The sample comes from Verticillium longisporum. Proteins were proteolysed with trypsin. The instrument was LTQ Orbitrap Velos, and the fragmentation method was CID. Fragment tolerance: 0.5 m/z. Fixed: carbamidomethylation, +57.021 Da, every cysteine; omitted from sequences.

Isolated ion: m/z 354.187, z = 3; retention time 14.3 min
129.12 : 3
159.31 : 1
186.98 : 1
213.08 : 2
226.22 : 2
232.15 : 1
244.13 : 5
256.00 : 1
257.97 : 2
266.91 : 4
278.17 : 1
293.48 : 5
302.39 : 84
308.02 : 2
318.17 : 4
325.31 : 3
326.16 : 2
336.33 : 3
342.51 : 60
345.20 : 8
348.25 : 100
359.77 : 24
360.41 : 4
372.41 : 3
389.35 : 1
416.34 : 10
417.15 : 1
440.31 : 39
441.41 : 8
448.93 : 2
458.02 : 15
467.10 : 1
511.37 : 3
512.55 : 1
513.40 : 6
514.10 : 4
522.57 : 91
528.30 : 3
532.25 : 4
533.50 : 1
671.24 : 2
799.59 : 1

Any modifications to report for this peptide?
No reportable modification.

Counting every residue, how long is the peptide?
9 residues long.

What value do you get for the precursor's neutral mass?
1059.539 Da, obtained as 3 × (m/z − 1.00728).

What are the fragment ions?
244.13 [y2] | 372.41 [y3] | 532.25 [y4] | 266.91 [y4 2+] | 302.39 [y5 2+] | 359.77 [y6 2+] | 416.34 [y7 2+] | 345.20 [b6 2+] | 129.12 [y1-H2O] | 336.33 [b6-H2O 2+] | 348.25 [precursor-H2O 3+]

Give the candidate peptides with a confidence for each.
QTLDACKPK, 0.99